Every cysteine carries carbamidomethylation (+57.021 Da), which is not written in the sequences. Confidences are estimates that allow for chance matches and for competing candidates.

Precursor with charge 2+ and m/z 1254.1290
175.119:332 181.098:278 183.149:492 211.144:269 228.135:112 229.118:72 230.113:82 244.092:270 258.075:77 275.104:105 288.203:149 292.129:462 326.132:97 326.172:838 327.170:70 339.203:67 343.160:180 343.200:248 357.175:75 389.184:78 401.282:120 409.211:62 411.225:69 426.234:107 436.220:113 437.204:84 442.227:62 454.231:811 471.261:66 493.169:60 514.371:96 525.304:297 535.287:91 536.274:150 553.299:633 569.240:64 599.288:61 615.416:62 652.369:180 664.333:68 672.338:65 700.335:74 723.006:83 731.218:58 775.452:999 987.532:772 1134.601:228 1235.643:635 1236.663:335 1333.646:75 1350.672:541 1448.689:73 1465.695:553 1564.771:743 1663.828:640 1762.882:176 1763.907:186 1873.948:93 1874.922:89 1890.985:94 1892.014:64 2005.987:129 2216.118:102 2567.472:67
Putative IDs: {"YQPLDQVVVDDTFPDCTLLLR": "99%"}
Mods: only the fixed ones
Molecular formula: C112H175N27O36S
Theoretical neutral mass: 2506.2414 Da
Precursor mass error: +0.8 ppm
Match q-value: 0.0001
Protein: Ribonuclease H2 subunit B (Rnaseh2b, Q80ZV0)
Order not fixed by the main ion series: Y1-Q2, P14-D15
Peaks accounted for:
175.119 332 y1
181.098 278 none
183.149 492 PL-CO internal
211.144 269 PL internal
228.135 112 QV internal
229.118 72 LD internal
230.113 82 none
244.092 270 DQ internal
258.075 77 none
275.104 105 b2-NH3
288.203 149 y2
292.129 462 b2
326.132 97 none
326.172 838 PLD internal
327.170 70 none
339.203 67 QPL internal
343.160 180 DQV internal
343.200 248 none
357.175 75 LDQ internal
389.184 78 b3
401.282 120 y3
409.211 62 none
411.225 69 none
426.234 107 none
436.220 113 none
437.204 84 none
442.227 62 DQVV internal
454.231 811 QPLD internal
471.261 66 none
493.169 60 none
514.371 96 y4
525.304 297 none
535.287 91 none
536.274 150 none
553.299 633 PLDQV internal
569.240 64 none
599.288 61 b5-H2O
615.416 62 y5
652.369 180 PLDQVV internal
664.333 68 none
672.338 65 none
700.335 74 PDCTLL internal
723.006 83 none
731.218 58 none
775.452 999 y6
987.532 772 y8
1134.601 228 y9
1235.643 635 y10
1236.663 335 none
1333.646 75 y11-NH3
1350.672 541 y11
1448.689 73 y12-NH3
1465.695 553 y12
1564.771 743 y13
1663.828 640 y14
1762.882 176 y15
1763.907 186 none
1873.948 93 y16-NH3
1874.922 89 none
1890.985 94 y16
1892.014 64 none
2005.987 129 y17
2216.118 102 y19
2567.472 67 none

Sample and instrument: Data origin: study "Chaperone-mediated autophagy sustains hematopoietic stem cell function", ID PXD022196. The sample under study is from Mus musculus. Conditions of this sample: material: LSK cells (Lin- Sca-1+ c-Kit+ hematopoietic stem and progenitor cells); method: GeLC-MS/MS, Q Exactive HF, positive ion mode; fraction: gel band 04. Digestion was done with trypsin.